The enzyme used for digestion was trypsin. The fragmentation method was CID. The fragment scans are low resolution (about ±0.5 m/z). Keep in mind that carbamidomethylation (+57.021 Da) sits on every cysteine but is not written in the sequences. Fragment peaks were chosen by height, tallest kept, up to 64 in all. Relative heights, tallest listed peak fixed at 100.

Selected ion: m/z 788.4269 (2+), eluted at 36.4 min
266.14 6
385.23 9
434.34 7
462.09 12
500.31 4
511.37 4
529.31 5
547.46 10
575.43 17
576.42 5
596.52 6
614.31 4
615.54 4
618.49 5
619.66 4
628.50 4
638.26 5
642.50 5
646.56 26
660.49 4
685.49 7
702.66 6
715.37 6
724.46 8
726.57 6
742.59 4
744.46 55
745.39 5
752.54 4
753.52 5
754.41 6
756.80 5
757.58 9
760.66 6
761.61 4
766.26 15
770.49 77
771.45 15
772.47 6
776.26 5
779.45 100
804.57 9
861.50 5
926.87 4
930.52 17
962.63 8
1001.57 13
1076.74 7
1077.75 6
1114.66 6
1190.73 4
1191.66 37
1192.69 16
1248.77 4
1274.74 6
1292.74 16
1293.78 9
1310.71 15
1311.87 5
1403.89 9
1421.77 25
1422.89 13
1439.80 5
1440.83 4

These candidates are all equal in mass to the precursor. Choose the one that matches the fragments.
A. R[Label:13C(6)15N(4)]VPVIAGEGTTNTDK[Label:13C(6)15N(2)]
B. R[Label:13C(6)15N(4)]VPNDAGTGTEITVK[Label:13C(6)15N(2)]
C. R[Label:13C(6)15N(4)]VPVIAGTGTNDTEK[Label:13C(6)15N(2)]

The peptide is R[Label:13C(6)15N(4)]VPVIAGTGTNDTEK[Label:13C(6)15N(2)] (C).

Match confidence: secure
Peak identities:
385.23,y3
500.31,y4
614.31,y5
715.37,y6
930.52,y9
1001.57,y10
1114.66,y11
1310.71,y13
575.43,b5
646.56,b6
804.57,b8
861.50,b9
962.63,b10
1076.74,b11
1191.66,b12
1292.74,b13
1421.77,b14
754.41,y7-H2O
628.50,b6-H2O
685.49,b7-H2O
1274.74,b13-H2O
1403.89,b14-H2O
434.34,a4
547.46,a5
618.49,a6
779.45,precursor-H2O^2+
576.42,b5 13C
1192.69,b12 13C
1293.78,b13 13C
1311.87,y13 13C
1422.89,b14 13C